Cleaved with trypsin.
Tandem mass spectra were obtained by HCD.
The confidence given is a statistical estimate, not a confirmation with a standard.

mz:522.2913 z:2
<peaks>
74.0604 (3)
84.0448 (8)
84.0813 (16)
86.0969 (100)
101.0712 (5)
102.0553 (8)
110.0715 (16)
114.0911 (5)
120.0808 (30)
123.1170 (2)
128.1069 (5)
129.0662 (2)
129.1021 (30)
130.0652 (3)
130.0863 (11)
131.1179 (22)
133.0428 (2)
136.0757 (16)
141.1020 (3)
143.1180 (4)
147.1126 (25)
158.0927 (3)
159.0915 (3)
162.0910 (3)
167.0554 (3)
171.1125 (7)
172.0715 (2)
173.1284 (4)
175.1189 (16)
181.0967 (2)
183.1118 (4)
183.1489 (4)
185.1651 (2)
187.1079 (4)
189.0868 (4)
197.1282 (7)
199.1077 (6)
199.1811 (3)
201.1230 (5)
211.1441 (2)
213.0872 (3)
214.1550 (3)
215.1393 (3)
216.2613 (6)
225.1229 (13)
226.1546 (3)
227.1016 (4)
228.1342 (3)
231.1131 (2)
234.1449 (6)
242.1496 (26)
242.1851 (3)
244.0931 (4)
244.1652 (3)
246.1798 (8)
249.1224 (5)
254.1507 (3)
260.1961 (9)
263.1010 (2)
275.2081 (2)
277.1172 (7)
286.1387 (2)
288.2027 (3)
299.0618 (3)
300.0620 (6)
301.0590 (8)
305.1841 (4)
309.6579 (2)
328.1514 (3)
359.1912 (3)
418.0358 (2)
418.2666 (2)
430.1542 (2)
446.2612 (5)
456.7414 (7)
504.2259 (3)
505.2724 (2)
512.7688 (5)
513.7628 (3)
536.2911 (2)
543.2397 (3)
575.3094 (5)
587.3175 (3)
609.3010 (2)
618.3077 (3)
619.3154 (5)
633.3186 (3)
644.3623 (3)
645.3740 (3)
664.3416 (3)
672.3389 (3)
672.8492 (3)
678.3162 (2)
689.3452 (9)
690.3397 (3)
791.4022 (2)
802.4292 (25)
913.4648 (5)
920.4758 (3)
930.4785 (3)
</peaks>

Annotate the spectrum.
[(147.1126, "y1 +K"), (260.1961, "y2 +L"), (446.2612, "y4 +GE"), (689.3452, "y6 +NE"), (802.4292, "y7 +L"), (242.1496, "b2 +LQ"), (129.1021, "y1-H2O"), (130.0863, "y1-NH3"), (242.1851, "y2-H2O"), (913.4648, "y8-NH3"), (456.7414, "y8-H2O^2+"), (225.1229, "b2-NH3"), (214.1550, "a2"), (430.1542, "internal-NEGE"), (84.0448, "Imm-E-H2O"), (84.0813, "Imm-K-NH3"), (86.0969, "Imm-L/I"), (101.0712, "Imm-Q"), (102.0553, "Imm-E")]

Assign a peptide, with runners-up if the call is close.
LQLNEGELK (confidence 99%)

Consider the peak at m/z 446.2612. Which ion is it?
m/z 446.2612: y4, the last 4 residues (GELK), charge 1+.

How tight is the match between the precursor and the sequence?
theoretical_mz=522.2902; error=+2.1 ppm.